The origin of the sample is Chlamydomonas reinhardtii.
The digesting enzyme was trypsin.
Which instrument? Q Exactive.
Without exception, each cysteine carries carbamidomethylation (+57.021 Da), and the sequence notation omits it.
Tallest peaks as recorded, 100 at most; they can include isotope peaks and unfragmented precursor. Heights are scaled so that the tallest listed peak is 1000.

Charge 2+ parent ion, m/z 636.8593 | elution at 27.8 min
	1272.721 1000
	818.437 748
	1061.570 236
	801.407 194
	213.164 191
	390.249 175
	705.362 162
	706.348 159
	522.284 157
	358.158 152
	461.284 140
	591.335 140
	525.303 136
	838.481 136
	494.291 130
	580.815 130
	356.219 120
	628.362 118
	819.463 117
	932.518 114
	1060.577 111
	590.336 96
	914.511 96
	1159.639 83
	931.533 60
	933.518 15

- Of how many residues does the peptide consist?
  Its length is 11 residues.

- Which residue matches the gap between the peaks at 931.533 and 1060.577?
  The gap amounts to 129.044; the matching residue is glutamate (E) at residue mass 129.043.

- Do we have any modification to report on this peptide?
  None.

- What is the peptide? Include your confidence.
  LVELLDEAKSR, firm

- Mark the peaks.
  390.249 y3 | 461.284 y4 | 590.336 y5 | 705.362 y6 | 818.437 y7 | 931.533 y8 | 1060.577 y9 | 1159.639 y10 | 213.164 b2 | 801.407 y7-NH3 | 914.511 y8-NH3 | 522.284 y9-NH3^2+ | 628.362 parent-NH3^2+

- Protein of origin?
  arginine--tRNA ligase (CHLRE_03g143887v5, A0A2K3DV46), residues 406 to 416.

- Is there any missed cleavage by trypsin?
  1 in total, after K9.

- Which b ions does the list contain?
  b2.